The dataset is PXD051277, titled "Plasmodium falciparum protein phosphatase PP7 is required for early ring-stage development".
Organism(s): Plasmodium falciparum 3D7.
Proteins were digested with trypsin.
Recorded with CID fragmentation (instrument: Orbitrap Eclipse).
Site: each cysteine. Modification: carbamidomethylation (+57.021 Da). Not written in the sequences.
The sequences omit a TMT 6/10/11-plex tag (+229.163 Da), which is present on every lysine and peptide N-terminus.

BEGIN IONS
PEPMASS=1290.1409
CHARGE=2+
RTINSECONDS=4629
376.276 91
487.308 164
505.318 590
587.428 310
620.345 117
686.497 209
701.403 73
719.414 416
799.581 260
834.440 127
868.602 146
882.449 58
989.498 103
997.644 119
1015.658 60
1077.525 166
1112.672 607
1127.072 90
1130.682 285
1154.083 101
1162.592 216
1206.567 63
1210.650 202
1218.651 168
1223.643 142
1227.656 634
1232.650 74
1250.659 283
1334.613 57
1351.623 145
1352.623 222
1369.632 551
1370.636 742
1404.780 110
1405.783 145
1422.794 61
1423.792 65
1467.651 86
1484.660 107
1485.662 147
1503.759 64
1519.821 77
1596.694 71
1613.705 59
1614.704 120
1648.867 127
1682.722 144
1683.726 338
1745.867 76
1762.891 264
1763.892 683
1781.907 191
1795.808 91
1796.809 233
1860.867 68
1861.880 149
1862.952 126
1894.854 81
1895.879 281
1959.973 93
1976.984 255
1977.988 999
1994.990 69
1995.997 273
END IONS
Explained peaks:
m/z 376.28: y1
m/z 487.31: y2-H2O
m/z 505.32: y2
m/z 587.43: b1
m/z 620.35: y3
m/z 686.50: b2
m/z 701.40: y4-H2O
m/z 719.41: y4
m/z 799.58: b3
m/z 834.44: y5
m/z 868.60: b4-H3PO4
m/z 997.64: b5-H3PO4
m/z 1077.53: y7
m/z 1112.67: b6-H3PO4
m/z 1206.57: y8
m/z 1210.65: b6
m/z 1351.62: y9-H2O
m/z 1352.62: y9-H2O M+1
m/z 1369.63: y9
m/z 1370.64: y9 M+1
m/z 1404.78: b8-H3PO4
m/z 1405.78: b8-H3PO4 M+1
m/z 1484.66: y10
m/z 1485.66: y10 M+1
m/z 1613.71: y11
m/z 1682.72: y12-H3PO4
m/z 1762.89: b11-H3PO4
m/z 1795.81: y13-H3PO4
m/z 1860.87: b11
m/z 1861.88: b11 M+1
m/z 1976.98: b13-H3PO4
Best candidate: KVIS[Phospho]EDYENEDVDEK - 99%
Elemental formula: C100[13C]12H179N21[15N]3O42P
Explained intensity: 52%
Backbone bonds with an ion: 13 of 14
Protein match: Transcription elongation factor SPT6, putative (PF3D7_1406200, Q8IM32)
Protein positions: 144-158
Protein's organism: Plasmodium falciparum
Measured neutral mass: 2578.267 Da
Residues the ladder does not order: N9-E10